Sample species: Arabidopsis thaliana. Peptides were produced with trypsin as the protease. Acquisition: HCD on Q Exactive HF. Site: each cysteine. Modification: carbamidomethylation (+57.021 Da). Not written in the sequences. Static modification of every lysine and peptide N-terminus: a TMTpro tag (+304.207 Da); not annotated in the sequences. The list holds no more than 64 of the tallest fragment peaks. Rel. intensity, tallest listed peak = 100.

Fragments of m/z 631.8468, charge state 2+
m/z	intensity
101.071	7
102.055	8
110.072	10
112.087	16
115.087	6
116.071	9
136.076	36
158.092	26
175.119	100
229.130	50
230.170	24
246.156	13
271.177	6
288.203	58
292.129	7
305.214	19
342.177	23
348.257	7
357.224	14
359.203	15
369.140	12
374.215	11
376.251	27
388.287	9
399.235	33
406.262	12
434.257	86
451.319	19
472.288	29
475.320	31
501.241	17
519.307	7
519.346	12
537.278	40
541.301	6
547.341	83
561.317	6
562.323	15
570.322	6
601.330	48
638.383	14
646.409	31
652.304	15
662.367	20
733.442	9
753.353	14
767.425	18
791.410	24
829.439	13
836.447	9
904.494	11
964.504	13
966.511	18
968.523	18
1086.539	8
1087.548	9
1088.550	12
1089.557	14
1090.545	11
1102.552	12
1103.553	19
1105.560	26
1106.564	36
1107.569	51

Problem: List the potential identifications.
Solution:
1. ELDELPSR, confident, 99%

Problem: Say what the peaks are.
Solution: 102.055 is Imm-E, 112.087 is Imm-R-NH3, 158.092 is y1-NH3, 175.119 is y1, 305.214 is cleaved tag, 342.177 is y3-NH3, 359.203 is y3, 406.262 is a1, 434.257 is b1, 472.288 is y4, 519.346 is a2, 547.341 is b2, 601.330 is y5, 662.367 is b3, 791.410 is b4, 829.439 is y7, 904.494 is b5

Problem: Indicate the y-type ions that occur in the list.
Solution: y1, y3, y4, y5 and y7.

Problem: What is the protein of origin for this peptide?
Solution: Glutamate decarboxylase 1 (GAD1, Q42521), residues 443 to 450 (not unique: other genes encoding it, 2).

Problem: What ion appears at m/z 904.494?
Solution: The m/z 904.494 peak is b5, meaning the first 5 residues (ELDEL), charge 1+.